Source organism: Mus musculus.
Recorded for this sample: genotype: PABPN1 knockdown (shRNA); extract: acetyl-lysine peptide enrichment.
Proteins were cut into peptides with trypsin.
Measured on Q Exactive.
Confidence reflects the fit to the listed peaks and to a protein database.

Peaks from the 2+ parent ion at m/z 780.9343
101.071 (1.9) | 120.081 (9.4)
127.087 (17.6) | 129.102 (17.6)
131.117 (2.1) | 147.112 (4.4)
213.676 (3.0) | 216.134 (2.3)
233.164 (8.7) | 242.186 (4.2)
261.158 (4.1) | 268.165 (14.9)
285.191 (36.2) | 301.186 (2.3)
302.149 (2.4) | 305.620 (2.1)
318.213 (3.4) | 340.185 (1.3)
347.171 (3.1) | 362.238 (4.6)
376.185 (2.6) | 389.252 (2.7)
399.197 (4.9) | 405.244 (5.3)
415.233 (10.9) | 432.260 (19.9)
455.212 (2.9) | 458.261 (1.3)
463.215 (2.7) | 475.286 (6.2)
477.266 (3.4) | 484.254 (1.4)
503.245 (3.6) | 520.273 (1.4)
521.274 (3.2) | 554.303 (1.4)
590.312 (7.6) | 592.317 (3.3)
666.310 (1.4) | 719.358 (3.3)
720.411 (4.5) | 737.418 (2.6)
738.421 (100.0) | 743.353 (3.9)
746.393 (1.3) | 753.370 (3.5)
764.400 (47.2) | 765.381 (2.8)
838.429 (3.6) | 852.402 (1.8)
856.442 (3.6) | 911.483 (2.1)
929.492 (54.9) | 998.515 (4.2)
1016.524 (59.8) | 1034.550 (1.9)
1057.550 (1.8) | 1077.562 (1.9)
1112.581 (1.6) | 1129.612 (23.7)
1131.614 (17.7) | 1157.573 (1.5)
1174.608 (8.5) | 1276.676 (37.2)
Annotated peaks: 147.11 -> y1 | 475.29 -> y4 | 590.31 -> y5 | 719.36 -> y6 | 929.49 -> y8 | 1016.52 -> y9 | 1129.61 -> y10 | 1276.68 -> y11 | 285.19 -> b2 | 432.26 -> b3 | 129.10 -> y1-H2O | 458.26 -> y4-NH3 | 911.48 -> y8-H2O | 998.52 -> y9-H2O | 1112.58 -> y10-NH3 | 268.17 -> b2-NH3 | 415.23 -> b3-NH3 | 233.16 -> int FI-CO | 261.16 -> int FI | 340.19 -> int PLE | 455.21 -> int PLED | 101.07 -> Imm-Q | 120.08 -> Imm-F
Putative peptide: LK[+43.0058]FISPLEDQTVK (prob. 90%)
Molecular formula: C71H117N17O22
Calculated mass: 1559.8559 Da
Share of listed intensity explained: 53%
Source protein: Titin (Ttn, A2ASS6)
Position in protein: 13363-13375
Species: Mus musculus
Observed mass: 1559.854 Da
Order not fixed by the main ion series: L1-K2, P6-L7, Q10-V12